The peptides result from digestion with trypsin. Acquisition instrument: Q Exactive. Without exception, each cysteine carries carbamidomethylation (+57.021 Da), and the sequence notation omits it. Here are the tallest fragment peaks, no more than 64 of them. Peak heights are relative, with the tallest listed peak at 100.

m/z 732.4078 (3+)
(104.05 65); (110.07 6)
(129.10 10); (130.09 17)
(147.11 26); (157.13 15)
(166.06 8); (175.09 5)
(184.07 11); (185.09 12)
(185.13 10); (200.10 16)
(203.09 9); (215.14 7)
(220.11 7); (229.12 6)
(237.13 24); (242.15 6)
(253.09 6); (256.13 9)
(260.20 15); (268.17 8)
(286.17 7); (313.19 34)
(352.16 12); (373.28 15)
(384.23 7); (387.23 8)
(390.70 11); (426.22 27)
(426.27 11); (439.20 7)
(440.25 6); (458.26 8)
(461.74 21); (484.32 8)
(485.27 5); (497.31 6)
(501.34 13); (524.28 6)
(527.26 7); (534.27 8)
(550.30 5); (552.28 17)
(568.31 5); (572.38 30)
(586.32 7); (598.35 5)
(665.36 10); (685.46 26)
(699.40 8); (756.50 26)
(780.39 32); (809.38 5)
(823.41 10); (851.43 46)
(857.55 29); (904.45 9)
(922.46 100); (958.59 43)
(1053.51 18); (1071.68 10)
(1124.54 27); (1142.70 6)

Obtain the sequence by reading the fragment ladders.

Precursor neutral mass is 2194.202 Da (m/z 732.4078, charge state 3+).

The y ladder begins at 19.018 (water plus a proton) and is read from the C-terminus:
y1 147.11: +128.09 = K
y2 260.20: +113.09 = L/I
y3 373.28: +113.08 = L/I
y4 501.34: +128.06 = Q
y5 572.38: +71.04 = A
y6 685.46: +113.08 = L/I
y7 756.50: +71.04 = A
y8 857.55: +101.05 = T
y9 958.59: +101.04 = T
y10 1071.68: +113.09 = L/I
From: last y ion; to: whole peptide (MH+); difference: 1123.53 = residues left unassigned

b series (read from the N-terminus; start 1.007, a proton):
b2 237.13: +236.12 = a gap consistent with H + V
b3 352.16: +115.03 = D
b4 439.20: +87.04 = S
b5 552.28: +113.08 = L/I
b6 665.36: +113.08 = L/I
b7 780.39: +115.03 = D
b8 851.43: +71.04 = A
b9 922.46: +71.03 = A
b10 1053.51: +131.05 = M
b11 1124.54: +71.03 = A

Reading, N- to C-terminus: [gap 236.12]DSLLDAAMALTTALAQLLK (unresolved stretches are given as masses). Any L could be I.

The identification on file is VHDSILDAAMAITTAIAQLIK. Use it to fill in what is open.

236.12 = VH (calculated 236.127)
Whole peptide: calculated 2194.203 Da, measured 2194.202.

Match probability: 99%
Assigned peaks:
mz,ion
147.11,y1
260.20,y2
373.28,y3
501.34,y4
572.38,y5
685.46,y6
756.50,y7
857.55,y8
958.59,y9
1071.68,y10
237.13,b2
352.16,b3
439.20,b4
552.28,b5
665.36,b6
780.39,b7
390.70,b7++
851.43,b8
426.22,b8++
922.46,b9
461.74,b9++
1053.51,b10
527.26,b10++
1124.54,b11
129.10,y1-H2O
130.09,y1-NH3
484.32,y4-NH3
534.27,b5-H2O
904.45,b9-H2O
524.28,a5
157.13,internal-AI-CO
175.09,internal-AM-CO
185.13,internal-AI
200.10,internal-AQ
203.09,internal-AM
215.14,internal-IT
229.12,internal-LD
242.15,internal-QL
253.09,internal-HD
268.17,internal-AIT-H2O
286.17,internal-AIT
313.19,internal-IAQ
384.23,internal-AIAQ
387.23,internal-AITT
426.27,internal-IAQL
104.05,imm(M)
110.07,imm(H)